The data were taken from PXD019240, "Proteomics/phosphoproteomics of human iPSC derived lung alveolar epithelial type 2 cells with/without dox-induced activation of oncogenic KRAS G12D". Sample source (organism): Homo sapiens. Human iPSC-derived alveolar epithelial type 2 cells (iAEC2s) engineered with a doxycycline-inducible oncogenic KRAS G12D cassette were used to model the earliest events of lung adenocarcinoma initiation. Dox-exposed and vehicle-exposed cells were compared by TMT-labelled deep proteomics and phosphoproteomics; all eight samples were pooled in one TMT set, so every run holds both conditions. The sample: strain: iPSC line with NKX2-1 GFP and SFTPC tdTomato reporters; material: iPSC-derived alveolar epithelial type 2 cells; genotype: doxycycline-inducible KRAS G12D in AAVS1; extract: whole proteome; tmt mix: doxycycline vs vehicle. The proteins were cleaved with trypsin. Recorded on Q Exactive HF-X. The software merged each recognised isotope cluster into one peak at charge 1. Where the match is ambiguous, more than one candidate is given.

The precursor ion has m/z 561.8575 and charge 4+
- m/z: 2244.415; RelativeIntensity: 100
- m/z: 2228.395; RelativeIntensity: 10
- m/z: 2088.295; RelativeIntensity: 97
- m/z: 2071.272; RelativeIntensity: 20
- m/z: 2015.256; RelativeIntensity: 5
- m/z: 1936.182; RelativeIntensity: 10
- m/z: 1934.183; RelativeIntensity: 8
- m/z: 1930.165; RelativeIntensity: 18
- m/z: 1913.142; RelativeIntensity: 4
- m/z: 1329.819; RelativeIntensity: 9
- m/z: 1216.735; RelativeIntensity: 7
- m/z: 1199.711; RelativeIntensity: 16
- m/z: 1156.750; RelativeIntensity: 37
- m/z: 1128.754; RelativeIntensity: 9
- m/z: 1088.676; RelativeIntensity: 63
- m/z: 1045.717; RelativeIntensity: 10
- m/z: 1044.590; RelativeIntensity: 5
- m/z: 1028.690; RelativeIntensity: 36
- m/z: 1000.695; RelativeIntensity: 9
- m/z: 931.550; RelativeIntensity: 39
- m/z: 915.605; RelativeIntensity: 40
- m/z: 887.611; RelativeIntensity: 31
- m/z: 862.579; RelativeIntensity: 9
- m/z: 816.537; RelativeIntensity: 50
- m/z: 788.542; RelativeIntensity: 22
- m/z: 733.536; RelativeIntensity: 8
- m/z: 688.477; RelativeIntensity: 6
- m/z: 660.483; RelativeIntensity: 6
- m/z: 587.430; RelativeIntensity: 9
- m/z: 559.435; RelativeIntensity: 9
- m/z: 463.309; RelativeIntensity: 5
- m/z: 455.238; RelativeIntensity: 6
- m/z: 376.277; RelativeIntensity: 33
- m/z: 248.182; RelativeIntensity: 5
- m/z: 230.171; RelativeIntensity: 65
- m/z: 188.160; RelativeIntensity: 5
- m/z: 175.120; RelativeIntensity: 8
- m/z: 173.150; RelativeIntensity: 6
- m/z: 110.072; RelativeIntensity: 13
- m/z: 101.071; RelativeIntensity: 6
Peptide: [TMT6plex]-K[TMT6plex]TQVLQPEEK[TMT6plex]K[TMT6plex]
Confidence in the match: 0.99
Mods: a TMT 6/10/11-plex tag on the N-terminus, a TMT 6/10/11-plex tag on K1, a TMT 6/10/11-plex tag on K10 and a TMT 6/10/11-plex tag on K11
Chemical formula: C90[13C]16H182N20[15N]4O27
Calculated mass: 2243.4024 Da
Precursor error: -0.7 ppm
Bonds covered: 9 of 10
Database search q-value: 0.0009
Species: Homo sapiens
Observed mass: 2243.401 Da
Order not fixed by the main ion series: P7-E8
Marked peaks:
y1: 376.277
y2: 733.536
y3: 862.579
y5: 1088.676
y6: 1216.735
y7: 1329.819
b1: 587.430
b2: 688.477
b3: 816.537
b4: 915.605
b5: 1028.690
b6: 1156.750
y6-NH3: 1199.711
a1: 559.435
a2: 660.483
a3: 788.542
a4: 887.611
a5: 1000.695
a6: 1128.754
prec: 2244.415
imm. Q: 101.071
whole tag: 230.171